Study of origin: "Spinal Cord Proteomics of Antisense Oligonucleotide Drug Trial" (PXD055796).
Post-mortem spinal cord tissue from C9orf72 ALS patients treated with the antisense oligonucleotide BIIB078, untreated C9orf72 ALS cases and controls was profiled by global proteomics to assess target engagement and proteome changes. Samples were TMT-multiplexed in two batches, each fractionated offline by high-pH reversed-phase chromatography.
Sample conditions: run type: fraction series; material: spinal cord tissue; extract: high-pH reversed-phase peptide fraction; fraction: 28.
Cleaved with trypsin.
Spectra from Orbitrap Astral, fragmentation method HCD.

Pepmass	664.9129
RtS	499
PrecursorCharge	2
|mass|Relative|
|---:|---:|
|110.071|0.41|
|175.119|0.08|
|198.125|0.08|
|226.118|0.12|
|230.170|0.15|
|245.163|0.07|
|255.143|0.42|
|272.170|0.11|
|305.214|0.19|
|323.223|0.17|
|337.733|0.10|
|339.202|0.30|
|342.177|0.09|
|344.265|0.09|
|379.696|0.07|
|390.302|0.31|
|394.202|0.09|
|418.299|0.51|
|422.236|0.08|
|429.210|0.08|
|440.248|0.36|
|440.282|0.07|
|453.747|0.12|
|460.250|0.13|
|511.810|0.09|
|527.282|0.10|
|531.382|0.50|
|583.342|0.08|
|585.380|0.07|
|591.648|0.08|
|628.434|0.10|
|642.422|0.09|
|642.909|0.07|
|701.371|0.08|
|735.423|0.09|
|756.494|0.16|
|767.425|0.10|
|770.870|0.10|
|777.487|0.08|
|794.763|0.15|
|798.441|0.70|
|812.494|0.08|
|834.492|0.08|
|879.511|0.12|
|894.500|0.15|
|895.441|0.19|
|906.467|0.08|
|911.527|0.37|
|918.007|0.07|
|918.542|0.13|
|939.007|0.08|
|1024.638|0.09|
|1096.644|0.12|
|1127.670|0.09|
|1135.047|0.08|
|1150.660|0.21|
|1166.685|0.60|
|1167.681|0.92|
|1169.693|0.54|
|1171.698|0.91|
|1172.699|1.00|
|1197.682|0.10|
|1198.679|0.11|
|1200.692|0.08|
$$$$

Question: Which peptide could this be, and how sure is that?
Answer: {"(+304.21)-LLPQLTSPR": "99%"}

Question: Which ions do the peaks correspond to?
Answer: y1 175.119 | y2 272.170 | y4 460.250 | y7 798.441 | y8 911.527 | b1 418.299 | b2 531.382 | b3 628.434 | b4 756.494 | y2-NH3 255.143 | y3-NH3 342.177 | y8-NH3 894.500 | a1 390.302 | internal LPQ 339.202 | internal PQLT 440.248 | internal PQLTS 527.282 | cleaved tag 305.214